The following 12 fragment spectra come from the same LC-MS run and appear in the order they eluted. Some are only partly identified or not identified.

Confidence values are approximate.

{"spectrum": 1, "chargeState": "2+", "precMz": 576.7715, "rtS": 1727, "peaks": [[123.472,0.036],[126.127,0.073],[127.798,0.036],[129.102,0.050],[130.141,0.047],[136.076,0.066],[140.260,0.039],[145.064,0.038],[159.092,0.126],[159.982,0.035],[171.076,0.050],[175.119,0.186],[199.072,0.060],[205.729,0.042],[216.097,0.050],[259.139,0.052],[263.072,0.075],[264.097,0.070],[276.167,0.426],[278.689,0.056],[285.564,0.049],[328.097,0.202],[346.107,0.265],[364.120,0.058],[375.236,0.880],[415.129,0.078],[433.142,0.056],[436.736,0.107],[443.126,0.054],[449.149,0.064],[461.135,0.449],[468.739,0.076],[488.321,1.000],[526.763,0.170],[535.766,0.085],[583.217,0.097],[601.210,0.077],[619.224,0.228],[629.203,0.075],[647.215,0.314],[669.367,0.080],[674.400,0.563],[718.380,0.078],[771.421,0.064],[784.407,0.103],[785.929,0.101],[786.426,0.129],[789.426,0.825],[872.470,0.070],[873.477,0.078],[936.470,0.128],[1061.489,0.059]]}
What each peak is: 159.09 -> immonium W, 175.12 -> y1, 199.07 -> b2-H2O, 259.14 -> y2-NH3, 263.07 -> int(M(ox)D), 276.17 -> y2, 346.11 -> b3-H2O, 364.12 -> b3, 375.24 -> y3, 436.74 -> y7-CH4SO 2+, 449.15 -> int(M(ox)DW), 461.14 -> b4-H2O, 468.74 -> y7 2+, 488.32 -> y4, 647.22 -> b5-H2O, 674.40 -> y5, 771.42 -> y6-H2O, 789.43 -> y6, 872.47 -> y7-CH4SO, 873.48 -> y7-CH4SO isotope, 936.47 -> y7
ID: ESM(ox)DWIVTR
How sure: confident, 99%
Mods: oxidation on M3
Theoretical neutral mass: 1151.5281 Da
Intensity explained: 71%
Cleavages seen: 7 of 8

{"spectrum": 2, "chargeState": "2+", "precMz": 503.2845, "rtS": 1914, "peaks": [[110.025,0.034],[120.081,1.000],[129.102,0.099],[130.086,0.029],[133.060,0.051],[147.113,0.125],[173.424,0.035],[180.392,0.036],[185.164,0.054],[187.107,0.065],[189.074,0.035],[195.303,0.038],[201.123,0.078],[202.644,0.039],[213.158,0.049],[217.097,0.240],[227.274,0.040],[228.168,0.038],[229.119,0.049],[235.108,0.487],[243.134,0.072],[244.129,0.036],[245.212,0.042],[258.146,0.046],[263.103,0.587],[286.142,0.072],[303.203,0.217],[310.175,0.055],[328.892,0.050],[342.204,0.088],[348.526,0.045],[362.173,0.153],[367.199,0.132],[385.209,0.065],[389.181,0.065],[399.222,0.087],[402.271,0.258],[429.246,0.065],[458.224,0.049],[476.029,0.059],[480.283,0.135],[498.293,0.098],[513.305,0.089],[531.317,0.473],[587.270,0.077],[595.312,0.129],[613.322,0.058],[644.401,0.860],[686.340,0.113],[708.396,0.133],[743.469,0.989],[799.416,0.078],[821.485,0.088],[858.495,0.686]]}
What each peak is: 120.08 -> immonium F, 129.10 -> y1-H2O, 130.09 -> y1-NH3, 147.11 -> y1, 185.16 -> int(VI-CO), 201.12 -> int(EV-CO), 213.16 -> int(VI), 229.12 -> int(EV), 235.11 -> a2, 243.13 -> int(IE), 263.10 -> b2, 286.14 -> int(EVG), 303.20 -> y3, 342.20 -> int(VIE), 362.17 -> b3, 385.21 -> int(EVGV), 399.22 -> int(IEVG), 402.27 -> y4, 513.31 -> y5-H2O, 531.32 -> y5, 644.40 -> y6, 743.47 -> y7, 858.50 -> y8
ID: FDVIEVGVK
How sure: confident, 99%
Mods: none
Theoretical neutral mass: 1004.5542 Da
Intensity explained: 75%
Cleavages seen: 7 of 8
Probably co-isolated: VDKDEVLLDIGYK, 3+, precursor 502.94. Ions: 310.18 -> y2, 367.20 -> y3, 458.22 -> b4, 480.28 -> y4, 587.27 -> b5, 595.31 -> y5, 686.34 -> b6, 708.40 -> y6, 799.42 -> b7, 821.49 -> y7

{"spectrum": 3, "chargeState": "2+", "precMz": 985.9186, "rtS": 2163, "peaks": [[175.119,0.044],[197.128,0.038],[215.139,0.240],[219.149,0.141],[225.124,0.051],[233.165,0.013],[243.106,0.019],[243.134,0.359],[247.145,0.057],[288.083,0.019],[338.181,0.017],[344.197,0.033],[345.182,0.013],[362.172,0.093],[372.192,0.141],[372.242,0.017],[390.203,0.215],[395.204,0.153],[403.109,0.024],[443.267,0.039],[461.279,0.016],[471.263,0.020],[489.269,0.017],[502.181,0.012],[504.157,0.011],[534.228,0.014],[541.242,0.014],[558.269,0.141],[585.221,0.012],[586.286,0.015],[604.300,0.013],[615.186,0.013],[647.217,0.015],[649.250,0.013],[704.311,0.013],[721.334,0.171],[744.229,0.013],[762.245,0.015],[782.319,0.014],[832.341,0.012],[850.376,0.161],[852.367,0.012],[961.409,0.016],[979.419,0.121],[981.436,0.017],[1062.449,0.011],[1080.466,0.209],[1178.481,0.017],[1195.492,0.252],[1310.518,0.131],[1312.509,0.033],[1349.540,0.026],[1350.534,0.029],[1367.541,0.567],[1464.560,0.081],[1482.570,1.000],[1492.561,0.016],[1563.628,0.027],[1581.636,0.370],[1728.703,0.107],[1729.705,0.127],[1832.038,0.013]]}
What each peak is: 175.12 -> y1, 215.14 -> a2, 219.15 -> int(FV-CO), 225.12 -> b2-H2O, 243.13 -> b2, 247.15 -> int(FV), 288.08 -> int(DGD), 338.18 -> y2, 362.17 -> int(FVD), 372.19 -> b3-H2O, 390.20 -> b3, 395.20 -> y3, 403.11 -> int(DGDD), 461.28 -> a4, 471.26 -> b4-H2O, 489.27 -> b4, 541.24 -> y4-NH3, 558.27 -> y4, 585.22 -> int(EEYY), 586.29 -> b5-H2O, 604.30 -> b5, 704.31 -> y5-NH3, 721.33 -> y5, 782.32 -> y13-H2O 2+, 850.38 -> y6, 961.41 -> y7-H2O, 979.42 -> y7, 1062.45 -> y8-H2O, 1080.47 -> y8, 1195.49 -> y9, 1310.52 -> y10, 1349.54 -> y11-H2O, 1350.53 -> y11-H2O isotope, 1367.54 -> y11, 1464.56 -> y12-H2O, 1482.57 -> y12, 1563.63 -> y13-H2O, 1581.64 -> y13, 1728.70 -> y14, 1729.71 -> y14 isotope
ID: ELFVDGDDTEEYYGYR
How sure: confident, 99%
Mods: none
Theoretical neutral mass: 1969.8218 Da
Intensity explained: 93%
Cleavages seen: 14 of 15

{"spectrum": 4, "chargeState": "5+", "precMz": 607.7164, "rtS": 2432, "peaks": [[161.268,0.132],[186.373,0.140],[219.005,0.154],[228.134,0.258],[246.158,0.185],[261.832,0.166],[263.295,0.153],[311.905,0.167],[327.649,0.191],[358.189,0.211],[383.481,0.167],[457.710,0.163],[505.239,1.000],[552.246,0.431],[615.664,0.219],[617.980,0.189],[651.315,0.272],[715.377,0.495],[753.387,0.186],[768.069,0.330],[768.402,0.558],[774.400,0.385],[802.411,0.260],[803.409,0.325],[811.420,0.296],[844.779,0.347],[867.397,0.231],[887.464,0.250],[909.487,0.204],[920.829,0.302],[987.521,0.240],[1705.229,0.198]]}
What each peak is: 358.19 -> y6 2+, 505.24 -> y4, 615.66 -> b17 3+, 715.38 -> y6, 768.40 -> y20 3+, 802.41 -> y7, 811.42 -> y21 3+, 887.46 -> y15 2+
ID: AGFDLVEIHAAHGYLLHQFLSPLSNER
How sure: fairly confident, 90%
Mods: none
Theoretical neutral mass: 3033.5461 Da
Intensity explained: 37%
Cleavages seen: 7 of 26

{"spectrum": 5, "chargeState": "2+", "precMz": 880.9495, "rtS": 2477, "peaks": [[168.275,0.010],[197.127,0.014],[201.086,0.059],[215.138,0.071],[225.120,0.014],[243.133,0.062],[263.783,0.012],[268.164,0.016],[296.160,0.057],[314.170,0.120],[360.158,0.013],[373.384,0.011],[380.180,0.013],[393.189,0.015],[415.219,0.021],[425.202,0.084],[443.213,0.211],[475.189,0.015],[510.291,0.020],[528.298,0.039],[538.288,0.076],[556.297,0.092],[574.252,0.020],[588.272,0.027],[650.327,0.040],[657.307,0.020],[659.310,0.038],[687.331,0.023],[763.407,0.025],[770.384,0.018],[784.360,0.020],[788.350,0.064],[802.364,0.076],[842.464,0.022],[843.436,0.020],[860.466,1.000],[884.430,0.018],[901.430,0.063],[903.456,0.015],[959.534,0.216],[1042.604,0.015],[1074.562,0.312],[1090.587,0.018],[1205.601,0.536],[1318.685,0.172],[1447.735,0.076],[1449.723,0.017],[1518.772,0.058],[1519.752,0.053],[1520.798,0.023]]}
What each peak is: 197.13 -> int(VP), 201.09 -> int(AE), 215.14 -> a2, 225.12 -> b2-H2O, 243.13 -> b2, 268.16 -> int(PLG), 296.16 -> b3-H2O, 314.17 -> b3, 360.16 -> int(IMD), 393.19 -> y3, 415.22 -> a4, 425.20 -> b4-H2O, 443.21 -> b4, 538.29 -> b5-H2O, 556.30 -> b5, 650.33 -> y6, 687.33 -> b6, 763.41 -> y7, 784.36 -> b7-H2O, 802.36 -> b7, 842.46 -> y8-H2O, 843.44 -> y8-NH3, 860.47 -> y8, 901.43 -> b8, 959.53 -> y9, 1074.56 -> y10, 1205.60 -> y11, 1318.69 -> y12, 1447.74 -> y13, 1518.77 -> y14
ID: EIAEIMDVPLGTVMSR
How sure: confident, 99%
Mods: none
Theoretical neutral mass: 1759.8848 Da
Intensity explained: 88%
Cleavages seen: 10 of 15

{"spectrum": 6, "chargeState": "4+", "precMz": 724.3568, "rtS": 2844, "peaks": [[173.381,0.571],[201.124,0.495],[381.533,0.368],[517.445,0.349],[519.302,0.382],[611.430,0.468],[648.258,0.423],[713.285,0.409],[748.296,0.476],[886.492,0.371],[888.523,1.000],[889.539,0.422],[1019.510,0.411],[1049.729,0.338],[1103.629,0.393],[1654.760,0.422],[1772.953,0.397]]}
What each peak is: 201.12 -> a2, 611.43 -> y5, 648.26 -> b12 2+, 748.30 -> b14 2+, 888.52 -> y7
ID: DLSDAHPEDEDAEAILADVYNPLILR
How sure: tentative, 60%

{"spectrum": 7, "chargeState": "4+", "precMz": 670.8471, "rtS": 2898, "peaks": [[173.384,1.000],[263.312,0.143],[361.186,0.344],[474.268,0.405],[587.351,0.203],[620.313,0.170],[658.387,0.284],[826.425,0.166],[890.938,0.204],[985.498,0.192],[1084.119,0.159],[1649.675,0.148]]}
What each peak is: 361.19 -> y3, 474.27 -> y4, 587.35 -> y5, 658.39 -> y6, 826.43 -> b15 2+, 890.94 -> b16 2+
ID: TELEEESAQLHLSIAELEAILADR
How sure: fairly confident, 90%
Mods: none
Theoretical neutral mass: 2679.3603 Da
Intensity explained: 47%
Cleavages seen: 6 of 23

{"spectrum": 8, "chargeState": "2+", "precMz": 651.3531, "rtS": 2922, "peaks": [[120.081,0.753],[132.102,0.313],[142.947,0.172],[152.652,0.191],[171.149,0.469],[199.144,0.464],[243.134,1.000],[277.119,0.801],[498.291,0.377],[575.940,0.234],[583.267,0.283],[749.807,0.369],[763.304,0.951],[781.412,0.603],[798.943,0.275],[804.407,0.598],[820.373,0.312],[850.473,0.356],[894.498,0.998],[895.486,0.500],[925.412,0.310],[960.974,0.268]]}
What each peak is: 120.08 -> immonium F, 132.10 -> y1, 171.15 -> a2, 199.14 -> b2, 243.13 -> y2-H2O, 277.12 -> int(FE), 498.29 -> b5, 781.41 -> b8, 804.41 -> y7, 894.50 -> b9
ID: VVIDAPEGLFEL
How sure: fairly confident, 90%
Mods: none
Theoretical neutral mass: 1300.6915 Da
Intensity explained: 60%
Cleavages seen: 5 of 11

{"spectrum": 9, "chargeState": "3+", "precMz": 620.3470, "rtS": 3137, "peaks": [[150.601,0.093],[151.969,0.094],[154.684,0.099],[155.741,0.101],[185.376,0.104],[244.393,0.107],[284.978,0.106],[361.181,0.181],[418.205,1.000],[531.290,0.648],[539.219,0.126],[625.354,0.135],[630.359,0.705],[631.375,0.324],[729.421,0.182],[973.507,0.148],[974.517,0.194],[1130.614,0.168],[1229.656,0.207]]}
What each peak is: 361.18 -> y3, 418.21 -> y4, 531.29 -> y5, 630.36 -> y6, 631.38 -> b6, 729.42 -> y7, 973.51 -> y9, 1130.61 -> b11, 1229.66 -> b12
ID: ISFLGIAALDEVVLGGER
How sure: fairly confident, 90%
Mods: none
Theoretical neutral mass: 1858.0200 Da
Intensity explained: 75%
Cleavages seen: 7 of 17

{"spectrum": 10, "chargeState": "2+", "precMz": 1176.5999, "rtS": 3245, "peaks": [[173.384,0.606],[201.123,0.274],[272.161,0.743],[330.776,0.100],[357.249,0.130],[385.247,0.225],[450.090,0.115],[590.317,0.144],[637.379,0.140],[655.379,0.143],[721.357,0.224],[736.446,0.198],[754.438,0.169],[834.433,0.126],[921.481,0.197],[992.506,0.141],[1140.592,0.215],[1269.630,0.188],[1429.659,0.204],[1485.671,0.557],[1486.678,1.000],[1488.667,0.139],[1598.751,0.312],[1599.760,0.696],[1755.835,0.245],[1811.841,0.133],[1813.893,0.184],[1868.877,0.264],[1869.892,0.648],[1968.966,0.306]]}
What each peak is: 201.12 -> b2, 272.16 -> b3, 357.25 -> a4, 385.25 -> b4, 590.32 -> y6, 637.38 -> b8-H2O, 655.38 -> b8, 721.36 -> y7, 736.45 -> b9-H2O, 754.44 -> b9, 834.43 -> y8, 921.48 -> y9, 992.51 -> y10, 1485.67 -> y14, 1486.68 -> y14 isotope, 1598.75 -> y15, 1811.84 -> y18, 1868.88 -> y19
ID: TVAIVGGGVIGC(cam)EFASLMADLGSK
How sure: confident, 99%
Mods: carbamidomethylation on C12
Theoretical neutral mass: 2351.1865 Da
Intensity explained: 58%
Cleavages seen: 13 of 23

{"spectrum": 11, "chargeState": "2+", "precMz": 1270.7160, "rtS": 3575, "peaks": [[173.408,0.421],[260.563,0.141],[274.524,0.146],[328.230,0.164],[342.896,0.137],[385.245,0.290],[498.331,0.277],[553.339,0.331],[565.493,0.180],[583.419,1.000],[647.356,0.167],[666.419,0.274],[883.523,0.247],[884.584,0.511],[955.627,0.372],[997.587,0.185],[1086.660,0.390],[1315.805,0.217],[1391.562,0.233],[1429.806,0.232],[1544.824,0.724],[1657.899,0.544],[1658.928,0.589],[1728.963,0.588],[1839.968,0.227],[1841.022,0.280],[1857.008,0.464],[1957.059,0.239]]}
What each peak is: 385.25 -> b4, 498.33 -> b5, 583.42 -> y5, 666.42 -> b7-H2O, 883.52 -> b9, 884.58 -> y8, 955.63 -> y9, 1086.66 -> y10, 1429.81 -> y13, 1544.82 -> y14, 1657.90 -> y15, 1728.96 -> y16, 1839.97 -> y17-NH3, 1857.01 -> y17
ID: SLLALSVQALDDEVMASTLPILLK
How sure: fairly confident, 90%
Mods: none
Theoretical neutral mass: 2539.4183 Da
Intensity explained: 64%
Cleavages seen: 11 of 23

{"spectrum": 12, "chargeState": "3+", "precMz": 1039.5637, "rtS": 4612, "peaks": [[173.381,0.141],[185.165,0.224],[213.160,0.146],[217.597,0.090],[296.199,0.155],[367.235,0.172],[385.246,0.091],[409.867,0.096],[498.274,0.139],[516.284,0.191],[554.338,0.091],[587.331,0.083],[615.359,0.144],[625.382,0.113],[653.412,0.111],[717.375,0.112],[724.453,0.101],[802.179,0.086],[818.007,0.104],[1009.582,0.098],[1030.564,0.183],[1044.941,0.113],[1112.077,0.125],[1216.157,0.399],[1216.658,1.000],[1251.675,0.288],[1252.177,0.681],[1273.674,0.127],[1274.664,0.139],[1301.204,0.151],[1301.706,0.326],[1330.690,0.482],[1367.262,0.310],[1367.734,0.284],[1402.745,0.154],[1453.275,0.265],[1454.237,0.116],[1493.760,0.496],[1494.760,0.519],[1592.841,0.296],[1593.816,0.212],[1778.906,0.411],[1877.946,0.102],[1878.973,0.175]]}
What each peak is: 185.17 -> a2, 213.16 -> b2, 296.20 -> b3-H2O, 367.24 -> b4-H2O, 385.25 -> b4, 498.27 -> b5-H2O, 516.28 -> b5, 554.34 -> int(PVLLM), 615.36 -> b6, 653.41 -> int(PVLLMV), 717.38 -> y6, 1030.56 -> y9, 1216.16 -> y21 2+, 1216.66 -> y10, 1251.68 -> y22 2+, 1252.18 -> y22 2+ isotope, 1273.67 -> y11, 1301.20 -> y23 2+, 1301.71 -> y23 2+ isotope, 1330.69 -> y12, 1493.76 -> y13, 1494.76 -> y13 isotope, 1592.84 -> y14, 1778.91 -> y15, 1877.95 -> y16
ID: VLTAMVAPVLLMVWVYGGWSLINFHATK
How sure: confident, 99%
Mods: none
Theoretical neutral mass: 3115.6755 Da
Intensity explained: 72%
Cleavages seen: 14 of 27

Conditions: Origin (species): Ferrimicrobium acidiphilum DSM 19497. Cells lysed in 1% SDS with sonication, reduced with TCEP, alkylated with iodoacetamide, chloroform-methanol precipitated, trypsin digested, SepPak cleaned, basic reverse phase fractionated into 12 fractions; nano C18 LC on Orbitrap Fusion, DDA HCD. Conditions of this sample: strain: DSM 19497; material: cells. For digestion, trypsin was used. For these measurements the instrument was Orbitrap Fusion and fragmentation was done by HCD.